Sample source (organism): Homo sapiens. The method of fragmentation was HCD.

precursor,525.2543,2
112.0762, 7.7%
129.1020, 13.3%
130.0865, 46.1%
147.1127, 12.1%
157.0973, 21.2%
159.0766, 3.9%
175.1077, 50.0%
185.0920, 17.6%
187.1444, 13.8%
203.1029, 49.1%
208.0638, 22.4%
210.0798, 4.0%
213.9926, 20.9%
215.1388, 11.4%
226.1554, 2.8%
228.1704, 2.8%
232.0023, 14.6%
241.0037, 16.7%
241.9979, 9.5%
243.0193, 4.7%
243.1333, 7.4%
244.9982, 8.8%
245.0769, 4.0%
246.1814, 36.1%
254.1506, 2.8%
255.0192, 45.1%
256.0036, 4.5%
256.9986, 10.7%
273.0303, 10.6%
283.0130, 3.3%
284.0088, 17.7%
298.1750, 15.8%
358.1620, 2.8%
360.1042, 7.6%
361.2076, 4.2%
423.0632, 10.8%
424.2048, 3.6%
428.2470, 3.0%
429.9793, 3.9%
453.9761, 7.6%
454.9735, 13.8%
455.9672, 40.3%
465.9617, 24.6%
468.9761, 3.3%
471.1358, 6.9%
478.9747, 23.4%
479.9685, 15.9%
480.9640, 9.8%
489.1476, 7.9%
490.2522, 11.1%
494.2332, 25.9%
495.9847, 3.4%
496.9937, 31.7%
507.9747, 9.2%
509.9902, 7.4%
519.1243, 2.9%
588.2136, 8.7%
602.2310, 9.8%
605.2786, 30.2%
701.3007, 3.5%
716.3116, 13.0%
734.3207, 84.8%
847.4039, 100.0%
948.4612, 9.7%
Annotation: 129.10: y1-H2O; 130.09: y1-NH3; 147.11: y1; 175.11: a2; 185.09: b2-H2O; 187.14: internal TI-CO; 203.10: b2; 215.14: internal TI; 228.17: y2-H2O; 243.13: internal IE; 245.08: internal ED; 246.18: y2; 298.18: b3-H2O; 358.16: internal IED; 360.10: internal DED; 361.21: y3; 424.20: y7^2; 489.15: internal EDED; 490.25: y4; 605.28: y5; 716.31: y6-H2O; 734.32: y6; 847.40: y7; 948.46: y8
Plausible peptides:
1) TTIEDEDVK [firm]
PTMs: none; Elemental formula: C43H72N10O20; Theoretical neutral mass: 1048.4924 Da; Error: +1.5 ppm; Share of listed intensity explained: 53%; Bond coverage: 8 of 8; Protein: Calcium/calmodulin-dependent protein kinase type II subunit delta (CAMK2D, Q13557); Organism: Homo sapiens; Observed mass: 1048.494 Da